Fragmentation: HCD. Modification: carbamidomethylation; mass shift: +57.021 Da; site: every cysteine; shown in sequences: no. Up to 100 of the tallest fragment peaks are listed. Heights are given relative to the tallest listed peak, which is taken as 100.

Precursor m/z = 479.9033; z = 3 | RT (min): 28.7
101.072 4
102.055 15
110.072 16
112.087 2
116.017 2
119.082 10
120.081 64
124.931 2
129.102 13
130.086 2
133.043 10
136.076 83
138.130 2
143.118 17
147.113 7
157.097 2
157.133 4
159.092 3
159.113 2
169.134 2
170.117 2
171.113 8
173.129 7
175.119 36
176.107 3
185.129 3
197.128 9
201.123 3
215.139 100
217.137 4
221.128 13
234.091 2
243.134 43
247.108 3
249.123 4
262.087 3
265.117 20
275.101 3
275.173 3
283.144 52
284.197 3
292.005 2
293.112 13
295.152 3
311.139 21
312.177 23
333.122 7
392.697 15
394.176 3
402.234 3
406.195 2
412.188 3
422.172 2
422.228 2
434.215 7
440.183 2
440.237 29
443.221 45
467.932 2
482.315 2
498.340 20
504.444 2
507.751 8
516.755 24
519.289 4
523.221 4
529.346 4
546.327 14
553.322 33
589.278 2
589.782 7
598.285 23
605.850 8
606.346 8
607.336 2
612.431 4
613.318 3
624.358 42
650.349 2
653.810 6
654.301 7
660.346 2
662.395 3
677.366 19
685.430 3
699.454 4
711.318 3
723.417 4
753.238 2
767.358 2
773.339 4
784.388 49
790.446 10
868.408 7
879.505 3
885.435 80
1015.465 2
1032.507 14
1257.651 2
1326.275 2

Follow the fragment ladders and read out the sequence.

Precursor neutral mass is 1436.688 Da (m/z 479.9033, charge state 3+).

y series, reading in from the C-terminus, initial value water plus a proton (19.018):
y1 175.119: +156.101 = R
y2 312.177: +137.058 = H
y3 440.237: +128.060 = Q
y4 553.322: +113.085 = L/I
y5 624.358: +71.036 = A
y6 784.388: +160.030 = C(+57.02)
y7 885.435: +101.047 = T
y8 1032.507: +147.072 = F
From the final y ion to the whole peptide (MH+): 405.19 = a gap of unknown composition

b ladder from the N-terminus, baseline proton = 1.007:
b2 243.134: +242.127 = tentatively E + L/I, or K + N, order unknown
b3 406.195: +163.061 = Y

Reading, N- to C-terminus: [242.127 Da]YFTCALQHR (unresolved stretches are given as masses). Mass does not tell L from I, so L stands for either.

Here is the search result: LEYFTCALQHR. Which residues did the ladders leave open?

242.127 Da is LE, whose residues add up to 242.127.
Its calculated mass is 1436.687 Da, and the precursor gives 1436.688.

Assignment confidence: 99%
Fragment matches: 175.119 y1; 312.177 y2; 440.237 y3; 553.322 y4; 624.358 y5; 784.388 y6; 392.697 y6^2; 885.435 y7; 443.221 y7^2; 1032.507 y8; 516.755 y8^2; 598.285 y9^2; 243.134 b2; 406.195 b3; 295.152 y2-NH3; 422.228 y3-H2O; 607.336 y5-NH3; 767.358 y6-NH3; 868.408 y7-NH3; 434.215 y7-H2O^2; 507.751 y8-H2O^2; 589.278 y9-H2O^2; 653.810 y10-H2O^2; 215.139 a2; 157.133 internal AL-CO; 185.129 internal AL; 221.128 internal FT-CO; 234.091 internal TC-CO; 249.123 internal FT; 262.087 internal TC; 265.117 internal EY-CO; 275.101 internal EY-H2O; 283.144 internal YF-CO; 293.112 internal EY; 311.139 internal YF; 333.122 internal TCA; 394.176 internal YFT-H2O; 412.188 internal YFT; 422.172 internal EYF-H2O; 440.183 internal EYF; 101.072 imm. Q; 102.055 imm. E; 110.072 imm. H; 112.087 imm. R-NH3; 120.081 imm. F; 133.043 imm. C(cam); 136.076 imm. Y